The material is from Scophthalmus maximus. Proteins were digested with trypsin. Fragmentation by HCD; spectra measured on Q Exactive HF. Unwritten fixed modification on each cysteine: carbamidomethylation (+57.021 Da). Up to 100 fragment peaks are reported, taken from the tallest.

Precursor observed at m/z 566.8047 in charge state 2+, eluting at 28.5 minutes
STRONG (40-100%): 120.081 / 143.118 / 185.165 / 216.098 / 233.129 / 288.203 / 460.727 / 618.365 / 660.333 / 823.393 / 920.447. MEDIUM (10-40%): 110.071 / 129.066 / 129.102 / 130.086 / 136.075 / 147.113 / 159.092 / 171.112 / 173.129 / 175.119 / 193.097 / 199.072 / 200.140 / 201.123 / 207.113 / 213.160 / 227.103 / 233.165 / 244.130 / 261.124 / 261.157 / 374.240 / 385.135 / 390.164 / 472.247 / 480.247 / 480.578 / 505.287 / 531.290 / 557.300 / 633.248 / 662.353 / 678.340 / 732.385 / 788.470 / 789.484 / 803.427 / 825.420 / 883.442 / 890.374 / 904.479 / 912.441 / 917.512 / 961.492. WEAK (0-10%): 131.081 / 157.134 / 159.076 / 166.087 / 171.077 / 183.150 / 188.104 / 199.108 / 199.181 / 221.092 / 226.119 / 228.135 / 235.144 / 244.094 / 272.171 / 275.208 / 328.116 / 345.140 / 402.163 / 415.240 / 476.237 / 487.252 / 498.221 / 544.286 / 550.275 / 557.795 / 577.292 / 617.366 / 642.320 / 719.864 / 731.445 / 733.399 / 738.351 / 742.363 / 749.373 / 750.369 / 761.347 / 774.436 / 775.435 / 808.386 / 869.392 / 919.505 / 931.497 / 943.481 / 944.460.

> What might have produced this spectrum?
TNEGIIMINK (0.99)

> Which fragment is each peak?
129.10 (y(1)-H2O+); 130.09 (y(1)-NH3+); 147.11 (y(1)+); 188.10 (a(2)+); 199.07 (b(2)-NH3+); 216.10 (b(2)+); 244.13 (y(2)-NH3+); 261.16 (y(2)+); 328.12 (b(3)-NH3+); 345.14 (b(3)+); 374.24 (y(3)+); 385.14 (b(4)-NH3+); 402.16 (b(4)+); 415.24 (GIIM internal); 498.22 (b(5)-NH3+); 557.80 (parent-H2O++); 618.37 (y(5)+); 731.45 (y(6)+); 788.47 (y(7)+); 917.51 (y(8)+)

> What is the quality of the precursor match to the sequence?
Expected m/z 566.8052; deviation -0.8 ppm.

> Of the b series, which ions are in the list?
b2, b3 and b4.

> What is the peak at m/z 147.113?
For m/z 147.113, the assignment is y(1)+: the last residue (K), charge 1+.